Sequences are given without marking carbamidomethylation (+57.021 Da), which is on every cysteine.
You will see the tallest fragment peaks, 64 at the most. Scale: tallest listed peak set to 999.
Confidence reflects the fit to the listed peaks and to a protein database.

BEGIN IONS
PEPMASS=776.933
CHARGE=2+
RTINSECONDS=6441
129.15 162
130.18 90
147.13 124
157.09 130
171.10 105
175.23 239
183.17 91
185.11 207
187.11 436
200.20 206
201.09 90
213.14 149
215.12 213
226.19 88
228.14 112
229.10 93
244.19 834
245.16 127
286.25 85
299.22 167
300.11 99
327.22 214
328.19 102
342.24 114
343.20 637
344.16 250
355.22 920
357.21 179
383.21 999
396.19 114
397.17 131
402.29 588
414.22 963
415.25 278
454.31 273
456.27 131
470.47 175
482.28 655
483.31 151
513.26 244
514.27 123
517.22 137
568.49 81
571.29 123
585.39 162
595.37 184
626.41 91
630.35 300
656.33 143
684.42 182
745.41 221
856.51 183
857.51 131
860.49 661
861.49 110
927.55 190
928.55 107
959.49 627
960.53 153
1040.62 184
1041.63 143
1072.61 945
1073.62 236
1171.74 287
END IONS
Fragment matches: y1 at 147.13; y2 at 244.19; y3 at 357.21; y4 at 470.47; y5 at 585.39; y8 at 856.51; y9 at 927.55; y10 at 1040.62; b2 at 215.12; b3 at 343.20; b4 at 414.22; b5 at 513.26; b6 at 626.41; y1-H2O at 129.15; y2-H2O at 226.19; b4-H2O at 396.19; b4-NH3 at 397.17; a2 at 187.11; b4 13C at 415.25; y9 13C at 928.55; y10 13C at 1041.63
Interpretation: DVQAVLAGVDDLLPK
Estimated confidence: confident, 99%
Theoretical neutral mass: 1551.8508 Da
Share of listed intensity explained: 34%
Cleavages seen: 11 of 14
Source protein: Flavin-dependent monooxygenase, oxygenase subunit HsaA (MSMEI_5877, I7FLY1)
Neutral mass: 1551.851 Da
Residues the ladder does not order: D1-V2, G8-D10

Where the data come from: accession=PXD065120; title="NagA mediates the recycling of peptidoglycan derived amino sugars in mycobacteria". Sample from Mycolicibacterium smegmatis. The sample: material: whole cells; medium: Middlebrook 7H9; time: mid-exponential phase (OD600 0.8); genotype: wild type. Digestion was done with trypsin. Instrument = Orbitrap Fusion. Expect fragment mass errors of up to 0.5 m/z.